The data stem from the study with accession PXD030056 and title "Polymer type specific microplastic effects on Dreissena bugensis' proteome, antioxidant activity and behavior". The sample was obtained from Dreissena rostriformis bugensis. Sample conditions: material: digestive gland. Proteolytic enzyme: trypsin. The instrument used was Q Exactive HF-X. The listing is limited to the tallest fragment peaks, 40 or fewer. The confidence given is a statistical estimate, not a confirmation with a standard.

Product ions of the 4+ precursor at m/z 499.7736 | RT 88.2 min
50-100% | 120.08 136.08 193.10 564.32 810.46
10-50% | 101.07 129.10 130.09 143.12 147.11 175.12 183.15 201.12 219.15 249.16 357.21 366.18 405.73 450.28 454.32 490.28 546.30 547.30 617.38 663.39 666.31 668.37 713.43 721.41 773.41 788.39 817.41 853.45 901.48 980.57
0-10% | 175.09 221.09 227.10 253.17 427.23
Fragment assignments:
  101.07 immonium Q
  120.08 immonium F
  136.08 immonium Y
  175.12 y1
  193.10 a2
  221.09 b2
  227.10 internal PE
  405.73 y6++
  450.28 y3
  490.28 b4
  546.30 y9-NH3++
  547.30 y4-NH3
  564.32 y4
  663.39 y5
  810.46 y6
  817.41 b7
  980.57 y8
Matches:
* GYLRPETAQGIFVNFKR (prob. 99%)
Modifications: none; Formula: C92H142N26O24; Theoretical neutral mass: 1995.0690 Da; Precursor error: -1.9 ppm; Explained intensity: 60%; Backbone bonds with an ion: 9 of 16; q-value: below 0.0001; From protein: glycine--tRNA ligase (DPMN_058679, A0A9D4C2M6); Position in protein: 104-120